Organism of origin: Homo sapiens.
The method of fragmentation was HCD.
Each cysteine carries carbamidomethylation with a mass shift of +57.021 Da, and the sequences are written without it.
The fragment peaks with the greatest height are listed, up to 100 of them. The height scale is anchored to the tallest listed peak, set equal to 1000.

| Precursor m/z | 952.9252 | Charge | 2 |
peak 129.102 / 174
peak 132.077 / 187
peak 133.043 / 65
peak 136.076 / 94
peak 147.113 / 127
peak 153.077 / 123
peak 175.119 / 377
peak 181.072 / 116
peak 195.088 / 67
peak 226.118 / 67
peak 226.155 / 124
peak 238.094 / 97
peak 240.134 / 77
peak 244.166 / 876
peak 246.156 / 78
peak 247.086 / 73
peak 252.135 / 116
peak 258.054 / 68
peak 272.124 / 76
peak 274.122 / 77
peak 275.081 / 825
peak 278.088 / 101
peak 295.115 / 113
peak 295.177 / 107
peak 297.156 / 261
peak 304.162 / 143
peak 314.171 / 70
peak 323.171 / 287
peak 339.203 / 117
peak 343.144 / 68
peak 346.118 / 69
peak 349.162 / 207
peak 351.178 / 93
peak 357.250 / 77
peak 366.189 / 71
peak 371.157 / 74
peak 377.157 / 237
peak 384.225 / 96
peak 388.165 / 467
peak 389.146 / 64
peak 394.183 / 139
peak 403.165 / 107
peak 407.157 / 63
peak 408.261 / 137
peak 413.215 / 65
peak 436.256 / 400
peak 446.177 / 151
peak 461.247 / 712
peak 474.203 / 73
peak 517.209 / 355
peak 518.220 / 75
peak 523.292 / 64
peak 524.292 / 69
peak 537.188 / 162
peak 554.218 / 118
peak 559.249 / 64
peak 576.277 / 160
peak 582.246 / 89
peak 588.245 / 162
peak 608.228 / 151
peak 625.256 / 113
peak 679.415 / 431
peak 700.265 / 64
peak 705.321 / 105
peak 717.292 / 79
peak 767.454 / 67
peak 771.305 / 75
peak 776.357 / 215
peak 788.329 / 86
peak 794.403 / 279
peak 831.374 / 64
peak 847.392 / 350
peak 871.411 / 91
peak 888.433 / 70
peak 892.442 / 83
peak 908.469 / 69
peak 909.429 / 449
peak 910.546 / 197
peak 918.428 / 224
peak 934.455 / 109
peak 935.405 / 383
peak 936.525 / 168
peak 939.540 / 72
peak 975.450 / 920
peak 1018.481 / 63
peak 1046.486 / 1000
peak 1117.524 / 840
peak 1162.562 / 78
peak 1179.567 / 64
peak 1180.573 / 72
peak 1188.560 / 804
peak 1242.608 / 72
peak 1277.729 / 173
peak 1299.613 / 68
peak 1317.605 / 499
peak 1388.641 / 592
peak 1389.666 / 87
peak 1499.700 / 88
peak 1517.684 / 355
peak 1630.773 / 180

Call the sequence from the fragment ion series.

For precursor m/z 952.9252 and charge 2+: neutral mass 1903.836 Da.

We read the y series from the C-terminus, starting from water plus a proton (19.018):
y1 175.119: +156.101 = R
y2 246.156: +71.037 = A
y 461.247: +215.091 = maybe N + T, or Q + S; order not shown
y 576.277: +115.030 = D
y 705.321: +129.044 = E
y 776.357: +71.036 = A
y 847.392: +71.035 = A
y 918.428: +71.036 = A
y 975.450: +57.022 = G
y 1046.486: +71.036 = A
y 1117.524: +71.038 = A
y 1188.560: +71.036 = A
y 1317.605: +129.045 = E
y 1388.641: +71.036 = A
y 1517.684: +129.043 = E
y 1630.773: +113.089 = L/I
Whole peptide (MH+) minus the last y ion: 274.07 = maybe C(+57.02) + N; order not shown

b ions: N-terminus first, starting mass one proton (1.007):
b2 275.081: +274.074 = maybe C(+57.02) + N; order not shown
b3 388.165: +113.084 = L/I
b4 517.209: +129.044 = E
b5 588.245: +71.036 = A
b6 717.292: +129.047 = E
b7 788.329: +71.037 = A

That gives [274.074]LEAEAAAGAAAED[215.091]AR; these steps do not settle the rest. Mass does not tell L from I, so L stands for either.

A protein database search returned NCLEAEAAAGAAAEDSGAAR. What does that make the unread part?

274.074 Da is NC(+57.02), whose residues add up to 274.074.
215.091 Da is SGA, whose residues add up to 215.091.
Peptide mass: 1903.833 Da (calculated).

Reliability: 99%
Fragment ions:
  133.043 C(cam) immonium
  175.119 y1
  246.156 y2
  247.086 a2
  258.054 b2-NH3
  272.124 int AEA
  274.122 int CL
  275.081 b2
  314.171 int LEA
  388.165 b3
  403.165 int CLE
  461.247 y5
  474.203 int CLEA
  517.209 b4
  559.249 y6-NH3
  576.277 y6
  588.245 b5
  700.265 b6-NH3
  705.321 y7
  717.292 b6
  771.305 b7-NH3
  776.357 y8
  788.329 b7
  847.392 y9
  918.428 y10
  975.450 y11
  1046.486 y12
  1117.524 y13
  1188.560 y14
  1317.605 y15
  1388.641 y16
  1517.684 y17
  1630.773 y18